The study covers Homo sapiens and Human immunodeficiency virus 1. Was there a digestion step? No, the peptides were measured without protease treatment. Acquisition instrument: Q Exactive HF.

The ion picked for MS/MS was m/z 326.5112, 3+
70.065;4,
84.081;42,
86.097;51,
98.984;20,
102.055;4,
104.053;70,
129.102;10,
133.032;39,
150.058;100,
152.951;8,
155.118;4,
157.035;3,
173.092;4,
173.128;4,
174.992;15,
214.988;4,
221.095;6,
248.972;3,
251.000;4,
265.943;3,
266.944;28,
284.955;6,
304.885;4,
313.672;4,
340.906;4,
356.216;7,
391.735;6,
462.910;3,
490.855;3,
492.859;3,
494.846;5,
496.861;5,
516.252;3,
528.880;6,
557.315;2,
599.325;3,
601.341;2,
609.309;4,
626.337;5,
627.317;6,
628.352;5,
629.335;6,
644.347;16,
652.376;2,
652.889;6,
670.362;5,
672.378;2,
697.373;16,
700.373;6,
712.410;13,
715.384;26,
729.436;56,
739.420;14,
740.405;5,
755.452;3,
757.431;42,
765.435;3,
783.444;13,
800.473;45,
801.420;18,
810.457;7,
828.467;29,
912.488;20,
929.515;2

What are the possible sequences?
KSRQGSLAM - 98%

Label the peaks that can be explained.
y1: 150.058
y2: 221.095
b5: 557.315
b6: 644.347
b7: 757.431
b8: 828.467
b6-H2O: 626.337
b6-NH3: 627.317
b6-H2O++: 313.672
b7-H2O: 739.420
b7-NH3: 740.405
b8-H2O: 810.457
a7: 729.436
a8: 800.473
K-NH3 immonium: 84.081
L/I immonium: 86.097
M immonium: 104.053

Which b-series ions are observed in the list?
b5, b6, b7 and b8.

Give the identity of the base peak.
Assignment for m/z 150.058: y1, i.e. the last residue (M), charge 1+.

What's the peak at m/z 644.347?
The ion observed at m/z 644.347 is b6. It represents the first 6 residues (KSRQGS), charge 1+.